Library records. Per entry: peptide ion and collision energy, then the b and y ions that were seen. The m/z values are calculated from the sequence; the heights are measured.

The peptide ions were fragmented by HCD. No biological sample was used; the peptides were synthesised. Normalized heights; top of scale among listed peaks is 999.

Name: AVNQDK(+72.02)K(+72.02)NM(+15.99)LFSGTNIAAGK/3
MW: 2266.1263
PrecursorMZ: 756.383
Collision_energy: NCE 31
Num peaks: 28
138.089 64 y3²⁺
147.113 999 y1
171.113 603 b2
204.134 164 y2
275.171 219 y3
285.156 375 b3
287.171 62 y6²⁺
346.208 299 y4
459.293 72 y5
483.256 27 y10²⁺
521.762 57 b8²⁺
528.241 323 b5
573.336 133 y6
595.280 171 b9²⁺
674.383 281 y7
725.356 297 b11²⁺
731.405 377 y8
818.437 919 y9
928.473 9 b7
961.470 45 b16²⁺
965.505 435 y10
991.996 15 y17²⁺
1032.507 24 b18²⁺
1042.516 122 b8
1078.589 164 y11
1098.552 12 y19²⁺
1225.625 77 y12
1302.636 10 b10

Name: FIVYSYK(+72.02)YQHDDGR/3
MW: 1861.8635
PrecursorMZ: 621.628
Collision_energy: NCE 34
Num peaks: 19
175.119 525 y1
232.140 666 y2
261.160 683 b2
347.167 299 y3
360.228 74 b3
462.194 244 y4
545.749 260 y8²⁺
599.253 513 y5
627.281 280 y9²⁺
670.797 460 y10²⁺
727.312 365 y6
752.329 364 y11²⁺
801.863 215 y12²⁺
858.405 30 y13²⁺
890.375 999 y7
1090.491 428 y8
1253.555 195 y9
1340.587 419 y10
1503.650 42 y11

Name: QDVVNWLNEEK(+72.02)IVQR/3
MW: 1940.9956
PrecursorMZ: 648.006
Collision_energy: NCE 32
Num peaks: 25
175.119 979 y1
244.093 345 b2
303.178 612 y2
343.161 458 b3
358.227 98 y5²⁺
402.246 746 y3
442.230 173 b4
515.330 901 y4
544.291 39 y8²⁺
556.273 284 b5
714.344 56 b11²⁺
715.446 844 y5
742.352 395 b6
770.886 30 b12²⁺
800.428 15 y12²⁺
820.420 34 b13²⁺
844.489 747 y6
855.436 129 b7
969.479 70 b8
973.531 392 y7
1087.574 999 y8
1098.521 59 b9
1200.658 39 y9
1227.564 121 b10
1427.680 23 b11